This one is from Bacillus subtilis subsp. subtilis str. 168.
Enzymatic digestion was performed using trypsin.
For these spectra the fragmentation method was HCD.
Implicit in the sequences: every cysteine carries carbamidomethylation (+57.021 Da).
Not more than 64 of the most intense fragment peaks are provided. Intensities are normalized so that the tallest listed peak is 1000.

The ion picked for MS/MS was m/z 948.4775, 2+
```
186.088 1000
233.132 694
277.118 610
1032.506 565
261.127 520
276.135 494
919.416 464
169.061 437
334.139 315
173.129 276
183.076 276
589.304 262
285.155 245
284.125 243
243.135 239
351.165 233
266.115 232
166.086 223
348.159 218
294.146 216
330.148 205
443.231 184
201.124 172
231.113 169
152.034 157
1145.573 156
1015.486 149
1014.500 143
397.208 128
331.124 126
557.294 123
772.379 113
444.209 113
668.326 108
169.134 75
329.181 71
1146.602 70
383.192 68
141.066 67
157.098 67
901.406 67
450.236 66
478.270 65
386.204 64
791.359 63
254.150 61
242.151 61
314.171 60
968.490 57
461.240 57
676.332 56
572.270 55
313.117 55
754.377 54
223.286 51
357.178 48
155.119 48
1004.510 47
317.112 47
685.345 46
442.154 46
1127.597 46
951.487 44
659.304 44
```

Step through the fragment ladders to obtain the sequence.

From precursor m/z 948.4775 and charge 2+, the neutral mass comes to 1894.940 Da.

Take water plus a proton (19.018) as the start and read the y series from the C-terminus:
y1 166.086: +147.068 = F
y2 294.146: +128.060 = Q
y3 351.165: +57.019 = G
y4 450.236: +99.071 = V
From the last y ion to the whole peptide (MH+): 1445.71 = an unassigned stretch

The b ladder begins at 1.007 (a proton) and is read from the N-terminus:
b2 261.127: +260.120 = a gap, perhaps L/I + M(+15.99), or P + Y
b3 348.159: +87.032 = S
b4 461.240: +113.081 = L/I
b5 589.304: +128.064 = Q
b6 676.332: +87.028 = S
b7 791.359: +115.027 = D
b8 919.416: +128.057 = Q
b9 1032.506: +113.090 = L/I
b10 1145.573: +113.067 = L/I

Given the precursor mass, the b ion at 1145.573 and the y ion at 450.236 break bonds that are 301.15 apart: an unassigned stretch

So far the sequence reads [260.120]SLQSDQLL[301.15]VGQF, with masses in place of the unread parts. L is written for L/I.

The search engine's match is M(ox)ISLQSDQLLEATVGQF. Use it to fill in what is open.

260.120 = M(ox)I (calculated 260.119)
301.15 = EAT (calculated 301.127)
Total: 1894.935 Da calculated, 1894.940 Da from the precursor.

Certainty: 0.99
Matched peaks:
157.098: int. VG
166.086: y1
173.129: int. IS-CO
186.088: int. GQ
201.124: int. IS
233.132: a2
242.151: int. LQ
243.135: int. LE
261.127: b2
276.135: y2-H2O
277.118: y2-NH3
285.155: int. VGQ
294.146: y2
313.117: int. QSD-H2O
314.171: int. LEA
329.181: int. SLQ
330.148: b3-H2O
331.124: int. QSD
334.139: y3-NH3
348.159: b3
351.165: y3
357.178: int. DQL
386.204: int. TVGQ
443.231: b4-H2O
444.209: int. LQSD
450.236: y4
461.240: b4
572.270: b5-NH3
589.304: b5
659.304: b6-NH3
676.332: b6
791.359: b7
901.406: b8-H2O
919.416: b8
1004.510: a9
1014.500: b9-H2O
1015.486: b9-NH3
1032.506: b9
1127.597: b10-H2O
1145.573: b10